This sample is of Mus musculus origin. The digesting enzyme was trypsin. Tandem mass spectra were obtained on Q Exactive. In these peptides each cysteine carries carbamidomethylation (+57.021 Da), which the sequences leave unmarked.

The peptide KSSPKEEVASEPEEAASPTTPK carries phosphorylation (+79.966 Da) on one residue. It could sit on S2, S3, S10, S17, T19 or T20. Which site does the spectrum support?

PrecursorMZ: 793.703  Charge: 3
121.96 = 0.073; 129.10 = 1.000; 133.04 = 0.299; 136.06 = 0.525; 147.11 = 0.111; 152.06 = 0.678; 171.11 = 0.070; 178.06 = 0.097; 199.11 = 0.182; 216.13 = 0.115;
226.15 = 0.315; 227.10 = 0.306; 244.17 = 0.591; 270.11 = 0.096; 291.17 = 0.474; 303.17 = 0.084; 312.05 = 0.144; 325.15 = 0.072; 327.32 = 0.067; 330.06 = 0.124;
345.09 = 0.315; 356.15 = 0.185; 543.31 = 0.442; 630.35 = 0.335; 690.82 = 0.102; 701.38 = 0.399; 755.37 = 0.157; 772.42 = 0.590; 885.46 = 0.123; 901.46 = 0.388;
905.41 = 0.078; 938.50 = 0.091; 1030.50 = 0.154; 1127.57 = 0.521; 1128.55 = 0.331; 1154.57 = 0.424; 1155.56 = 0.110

So it is S10: KSSPKEEVAS[Phospho]EPEEAASPTTPK. The fragment evidence, b3+ at 303.17 and b8+ at 885.46, agrees with S10 but not with S3. It is S10, and not S17, that fits y7+ at 701.38, y8+ at 772.42 and y11+ at 1127.57. b2+ at 216.13, b3+ at 303.17 and b8+ at 885.46 can be matched with the modification on S10, but not with it on S2.

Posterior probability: 85%
Close rivals: KSS[Phospho]PKEEVASEPEEAASPTTPK, probability 15%
Fragment assignments, taking the likeliest candidate:
129.10 y1-H2O+
244.17 y2+
772.42 y8+
1127.57 y11+
543.31 y5+
1154.57 b11-H3PO4+
701.38 y7+
901.46 y9+
630.35 y6+
226.15 y2-H2O+
227.10 int(EP)
356.15 int(EPE)
199.11 b2-NH3+
1030.50 y10+
885.46 b8+
216.13 b2+
147.11 y1+
938.50 b9-H2O+
303.17 b3+
171.11 int(VA)